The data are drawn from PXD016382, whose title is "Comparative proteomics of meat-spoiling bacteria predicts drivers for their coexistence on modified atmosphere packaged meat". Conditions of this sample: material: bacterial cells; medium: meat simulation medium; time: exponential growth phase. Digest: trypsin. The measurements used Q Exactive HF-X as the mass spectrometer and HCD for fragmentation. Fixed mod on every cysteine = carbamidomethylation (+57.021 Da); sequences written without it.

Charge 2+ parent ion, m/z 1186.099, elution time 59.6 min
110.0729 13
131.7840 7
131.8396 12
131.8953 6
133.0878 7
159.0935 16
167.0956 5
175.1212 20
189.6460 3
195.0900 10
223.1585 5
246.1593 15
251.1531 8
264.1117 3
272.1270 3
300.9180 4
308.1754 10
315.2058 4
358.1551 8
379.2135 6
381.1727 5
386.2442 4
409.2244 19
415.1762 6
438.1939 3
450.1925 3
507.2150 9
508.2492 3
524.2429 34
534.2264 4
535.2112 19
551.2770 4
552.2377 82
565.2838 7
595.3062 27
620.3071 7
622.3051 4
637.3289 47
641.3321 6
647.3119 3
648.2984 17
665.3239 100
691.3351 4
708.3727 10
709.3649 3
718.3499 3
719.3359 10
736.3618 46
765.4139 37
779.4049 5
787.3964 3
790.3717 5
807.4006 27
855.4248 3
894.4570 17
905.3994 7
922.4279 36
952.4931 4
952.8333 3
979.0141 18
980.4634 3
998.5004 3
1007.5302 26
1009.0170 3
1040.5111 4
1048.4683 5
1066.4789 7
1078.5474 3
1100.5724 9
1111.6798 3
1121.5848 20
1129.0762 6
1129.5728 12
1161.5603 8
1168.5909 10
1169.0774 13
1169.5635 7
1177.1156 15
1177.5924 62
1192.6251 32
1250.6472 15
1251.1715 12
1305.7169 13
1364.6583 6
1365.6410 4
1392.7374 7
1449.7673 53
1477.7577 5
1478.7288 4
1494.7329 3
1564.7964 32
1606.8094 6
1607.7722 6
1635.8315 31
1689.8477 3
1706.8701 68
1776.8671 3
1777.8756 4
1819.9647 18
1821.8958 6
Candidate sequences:
  NGWGHIAADGSIANLEGLWYAR, confident, 99%
Modifications: none
Share of listed intensity explained: 79%
Bonds covered: 20 of 21
Precursor neutral mass: 2370.183 Da
Residues the ladder does not order: G17-L18
Explained peaks:
175.1212,y1
246.1593,y2
409.2244,y3
595.3062,y4
765.4139,y6
894.4570,y7
1121.5848,y9
1192.6251,y10
1305.7169,y11
1392.7374,y12
1449.7673,y13
1564.7964,y14
1635.8315,y15
1706.8701,y16
1819.9647,y17
979.0141,y18^2
1100.5724,y20^2
1129.0762,y21^2
358.1551,b3
415.1762,b4
552.2377,b5
665.3239,b6
736.3618,b7
807.4006,b8
922.4279,b9
1066.4789,b11
1364.6583,b14
1689.8477,y16-NH3
534.2264,b5-H2O
535.2112,b5-NH3
647.3119,b6-H2O
648.2984,b6-NH3
718.3499,b7-H2O
719.3359,b7-NH3
790.3717,b8-NH3
905.3994,b9-NH3
1048.4683,b11-H2O
1161.5603,b12-H2O
524.2429,a5
637.3289,a6
779.4049,a8
1177.5924,precursor-NH3^2
167.0956,internal GH-CO
195.0900,internal GH
223.1585,internal HI-CO
251.1531,internal HI
308.1754,internal GHI
379.2135,internal GHIA
381.1727,internal WGH
438.1939,internal GWGH
110.0729,imm(H)
159.0935,imm(W)
1129.5728,y21^2 iso1